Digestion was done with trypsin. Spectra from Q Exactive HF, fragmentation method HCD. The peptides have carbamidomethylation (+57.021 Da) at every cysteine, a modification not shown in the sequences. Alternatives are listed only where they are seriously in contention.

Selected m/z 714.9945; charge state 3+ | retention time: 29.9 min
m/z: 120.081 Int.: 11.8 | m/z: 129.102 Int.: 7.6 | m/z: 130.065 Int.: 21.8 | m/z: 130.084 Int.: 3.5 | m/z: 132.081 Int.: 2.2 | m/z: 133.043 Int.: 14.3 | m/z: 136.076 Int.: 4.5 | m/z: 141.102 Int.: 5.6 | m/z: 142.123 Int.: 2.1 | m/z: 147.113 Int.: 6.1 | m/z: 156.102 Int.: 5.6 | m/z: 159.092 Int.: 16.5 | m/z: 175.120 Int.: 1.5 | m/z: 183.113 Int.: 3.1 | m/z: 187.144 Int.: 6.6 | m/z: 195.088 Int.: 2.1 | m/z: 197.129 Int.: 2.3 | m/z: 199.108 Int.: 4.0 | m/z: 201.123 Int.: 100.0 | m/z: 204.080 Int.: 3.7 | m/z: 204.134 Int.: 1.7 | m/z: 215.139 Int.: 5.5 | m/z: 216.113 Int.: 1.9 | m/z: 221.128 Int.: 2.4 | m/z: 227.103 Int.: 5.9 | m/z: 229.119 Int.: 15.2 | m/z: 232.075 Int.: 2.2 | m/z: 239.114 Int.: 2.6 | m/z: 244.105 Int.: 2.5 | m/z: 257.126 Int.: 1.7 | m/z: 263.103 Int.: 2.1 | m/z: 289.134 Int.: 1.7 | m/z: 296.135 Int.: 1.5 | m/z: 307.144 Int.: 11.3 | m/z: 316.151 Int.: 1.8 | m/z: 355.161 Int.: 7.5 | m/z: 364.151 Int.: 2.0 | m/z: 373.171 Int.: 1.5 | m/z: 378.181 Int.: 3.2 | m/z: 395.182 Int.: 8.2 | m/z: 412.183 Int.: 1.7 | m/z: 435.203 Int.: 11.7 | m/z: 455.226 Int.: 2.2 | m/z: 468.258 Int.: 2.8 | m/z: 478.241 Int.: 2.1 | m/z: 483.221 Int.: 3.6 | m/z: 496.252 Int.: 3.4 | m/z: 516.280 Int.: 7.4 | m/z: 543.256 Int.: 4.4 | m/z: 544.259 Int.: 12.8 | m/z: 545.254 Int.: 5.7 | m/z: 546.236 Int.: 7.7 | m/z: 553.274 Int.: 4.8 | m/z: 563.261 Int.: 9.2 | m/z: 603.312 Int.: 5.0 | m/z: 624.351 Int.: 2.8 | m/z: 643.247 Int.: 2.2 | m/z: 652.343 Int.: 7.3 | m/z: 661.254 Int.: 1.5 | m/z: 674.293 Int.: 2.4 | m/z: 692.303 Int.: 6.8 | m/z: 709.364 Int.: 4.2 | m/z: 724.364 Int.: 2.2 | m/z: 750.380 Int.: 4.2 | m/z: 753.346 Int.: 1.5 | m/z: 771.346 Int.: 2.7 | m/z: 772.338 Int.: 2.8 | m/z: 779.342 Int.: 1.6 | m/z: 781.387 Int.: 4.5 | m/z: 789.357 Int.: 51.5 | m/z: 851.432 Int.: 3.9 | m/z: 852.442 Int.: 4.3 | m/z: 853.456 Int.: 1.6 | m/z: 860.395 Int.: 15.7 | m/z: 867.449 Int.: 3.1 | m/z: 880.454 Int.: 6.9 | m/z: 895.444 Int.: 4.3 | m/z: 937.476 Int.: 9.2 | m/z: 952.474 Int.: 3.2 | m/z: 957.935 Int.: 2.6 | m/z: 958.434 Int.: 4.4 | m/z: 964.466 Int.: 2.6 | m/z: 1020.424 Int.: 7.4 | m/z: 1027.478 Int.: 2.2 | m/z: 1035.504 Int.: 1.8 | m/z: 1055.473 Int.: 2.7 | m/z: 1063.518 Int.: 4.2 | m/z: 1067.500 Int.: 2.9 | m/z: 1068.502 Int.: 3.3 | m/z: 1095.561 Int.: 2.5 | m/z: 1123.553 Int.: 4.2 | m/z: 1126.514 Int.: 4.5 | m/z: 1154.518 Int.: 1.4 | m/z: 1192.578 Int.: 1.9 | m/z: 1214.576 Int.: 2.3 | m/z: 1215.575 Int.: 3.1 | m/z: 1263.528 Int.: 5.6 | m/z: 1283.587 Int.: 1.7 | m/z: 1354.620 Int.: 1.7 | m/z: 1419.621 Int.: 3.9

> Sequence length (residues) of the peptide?
The peptide has 20 residues.

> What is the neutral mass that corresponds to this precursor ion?
2141.962 Da, calculated as (m/z − 1.00728) × 3.

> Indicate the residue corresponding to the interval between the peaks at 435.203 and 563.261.
They sit 128.058 apart, and that matches glutamine (Q) (residue mass 128.059).

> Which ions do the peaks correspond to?
* 129.102 = y1-H2O
* 130.084 = y1-NH3
* 133.043 = Imm-C(cam)
* 147.113 = y1
* 159.092 = Imm-W
* 187.144 = int. LT-CO
* 195.088 = int. HG
* 197.129 = int. LT-H2O
* 199.108 = int. PQ(deam)-CO
* 201.123 = a2
* 204.080 = int. CA-CO
* 215.139 = int. LT
* 227.103 = int. PQ(deam)
* 229.119 = b2
* 232.075 = int. CA
* 239.114 = int. TH
* 257.126 = int. QGA
* 289.134 = y2-H2O
* 296.135 = int. THG
* 307.144 = y2
* 316.151 = b3
* 355.161 = b4-H2O
* 373.171 = b4
* 378.181 = y3
* 395.182 = y7^2
* 412.183 = int. PQ(deam)QG
* 435.203 = y4
* 483.221 = int. PQ(deam)QGA
* 546.236 = y5-NH3
* 553.274 = b11-H2O^2
* 563.261 = y5
* 643.247 = int. PQ(deam)QGAC
* 692.303 = y6
* 724.364 = b7
* 772.338 = y7-NH3
* 781.387 = b8
* 789.357 = y7
* 860.395 = y8
* 880.454 = b9
* 937.476 = b10
* 957.935 = y18^2
* 958.434 = y18^2 M+1
* 1020.424 = y9
* 1095.561 = a11
* 1123.553 = b11
* 1263.528 = y11
* 1283.587 = b12
* 1354.620 = b13
* 1419.621 = y13

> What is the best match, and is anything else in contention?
{"DISGLTHGVGWCAPQ(deam)QGACK": "98%"}